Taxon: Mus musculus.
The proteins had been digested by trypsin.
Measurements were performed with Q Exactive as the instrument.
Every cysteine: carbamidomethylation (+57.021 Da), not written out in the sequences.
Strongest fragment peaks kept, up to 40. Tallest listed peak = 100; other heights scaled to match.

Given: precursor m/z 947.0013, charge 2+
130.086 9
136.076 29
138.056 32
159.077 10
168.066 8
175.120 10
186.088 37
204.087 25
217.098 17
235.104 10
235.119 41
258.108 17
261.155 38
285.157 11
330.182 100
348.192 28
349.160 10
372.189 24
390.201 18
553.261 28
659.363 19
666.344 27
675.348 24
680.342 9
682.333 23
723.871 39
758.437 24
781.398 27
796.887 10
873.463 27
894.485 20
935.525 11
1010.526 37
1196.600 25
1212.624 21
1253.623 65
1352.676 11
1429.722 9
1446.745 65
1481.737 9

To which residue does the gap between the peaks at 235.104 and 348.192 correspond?
Gap 113.088: leucine or isoleucine (L/I), residue mass 113.084.

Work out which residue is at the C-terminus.
It is lysine (K).

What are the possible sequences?
FSLVPHNYGLVLYENK (prob. 0.99)

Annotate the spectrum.
mz,ion
261.155,y_2
390.201,y_3
553.261,y_4
666.344,y_5
935.525,y_8
1212.624,y_10
675.348,y_11²⁺
1446.745,y_12
723.871,y_12²⁺
873.463,y_15²⁺
235.104,b_2
348.192,b_3
130.086,y_1-NH3
372.189,y_3-H2O
1429.722,y_12-NH3
217.098,b_2-H2O
330.182,b_3-H2O
235.119,internal PH
349.160,internal PHN
682.333,internal PHNYGL
136.076,Y immonium

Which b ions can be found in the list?
b2 and b3.

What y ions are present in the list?
y2, y3, y4, y5, y8, y10, y11, y12 and y15.